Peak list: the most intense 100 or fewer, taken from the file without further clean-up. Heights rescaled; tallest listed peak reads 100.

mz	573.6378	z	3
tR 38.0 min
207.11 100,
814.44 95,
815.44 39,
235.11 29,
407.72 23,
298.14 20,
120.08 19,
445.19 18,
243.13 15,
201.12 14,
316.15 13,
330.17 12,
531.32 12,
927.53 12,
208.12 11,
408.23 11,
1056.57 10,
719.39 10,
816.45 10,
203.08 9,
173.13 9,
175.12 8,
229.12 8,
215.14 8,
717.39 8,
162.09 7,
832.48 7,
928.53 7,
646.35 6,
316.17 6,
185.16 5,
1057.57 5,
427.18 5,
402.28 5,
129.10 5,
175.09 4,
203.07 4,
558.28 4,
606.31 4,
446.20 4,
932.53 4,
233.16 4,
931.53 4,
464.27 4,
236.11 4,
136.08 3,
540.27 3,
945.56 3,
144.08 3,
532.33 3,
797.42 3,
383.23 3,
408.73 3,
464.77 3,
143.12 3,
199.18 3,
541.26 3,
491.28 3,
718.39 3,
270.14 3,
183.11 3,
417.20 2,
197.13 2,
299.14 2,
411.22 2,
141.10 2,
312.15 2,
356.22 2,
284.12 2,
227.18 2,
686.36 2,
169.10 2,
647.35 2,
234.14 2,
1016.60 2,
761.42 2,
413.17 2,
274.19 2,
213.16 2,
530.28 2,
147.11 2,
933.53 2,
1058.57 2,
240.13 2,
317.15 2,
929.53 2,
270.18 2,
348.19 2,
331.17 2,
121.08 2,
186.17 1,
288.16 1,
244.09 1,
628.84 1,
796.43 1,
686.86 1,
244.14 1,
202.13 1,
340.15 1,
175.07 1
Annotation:
y1 +R: 175.12
y2 +V: 274.19
y3 +K: 402.28
y4 +E: 531.32
y5 +D: 646.35
y6 +A: 717.39
y7 +P: 814.44
y7^2+: 407.72
y8 +I: 927.53
y8^2+: 464.27
y9 +E: 1056.57
y11^2+ +SL: 628.84
y12^2+ +D: 686.36
b2 +SF: 235.11
b3 +I: 348.19
y7-H2O: 796.43
y7-NH3: 797.42
a2: 207.11
internal PA-CO: 141.10
internal PA: 169.10
internal SL-CO: 173.13
internal DS-CO: 175.07
internal SL-H2O: 183.11
internal SL: 201.12
internal DS: 203.07
internal LE-CO: 215.14
internal ID: 229.12
internal LE: 243.13
internal PAD: 284.12
internal IDS-H2O: 298.14
internal SLE-H2O: 312.15
internal IDS: 316.15
internal SLE: 330.17
internal LEI: 356.22
internal EIPA: 411.22
internal PADE: 413.17
internal DSLE: 445.19
internal PADEK: 541.26
immonium F: 120.08
immonium F isotope: 121.08
internal SL isotope: 202.13
a2 isotope: 208.12
b2 isotope: 236.11
internal LE isotope: 244.14
internal IDS-H2O isotope: 299.14
internal IDS isotope: 317.15
internal SLE isotope: 331.17
y7^2+ isotope: 408.23
y7^2+ 2nd isotope: 408.73
internal DSLE isotope: 446.20
y8^2+ isotope: 464.77
y4 isotope: 532.33
y5 isotope: 647.35
y12^2+ isotope: 686.86
y6 isotope: 718.39
y7 isotope: 815.44
y7 2nd isotope: 816.45
y8 isotope: 928.53
y8 2nd isotope: 929.53
y9 isotope: 1057.57
y9 2nd isotope: 1058.57
Possible peptides:
#1 SFIDSLEIPADEKVR, probability 99%
Mods: none; Theoretical neutral mass: 1717.8887 Da; Error: +1.7 ppm; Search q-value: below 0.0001; Order taken from the database: S1-F2, S5-L6

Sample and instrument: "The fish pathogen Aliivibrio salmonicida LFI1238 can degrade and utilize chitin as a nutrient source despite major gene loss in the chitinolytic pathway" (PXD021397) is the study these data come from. Species of origin: Aliivibrio salmonicida LFI1238. Conditions of this sample: strain: LFI1238; medium: minimal medium with 1% beta-chitin as sole carbon source; time: mid-exponential phase. The digest was prepared with trypsin. The fragmentation method was HCD, and the measurements were made on Q Exactive.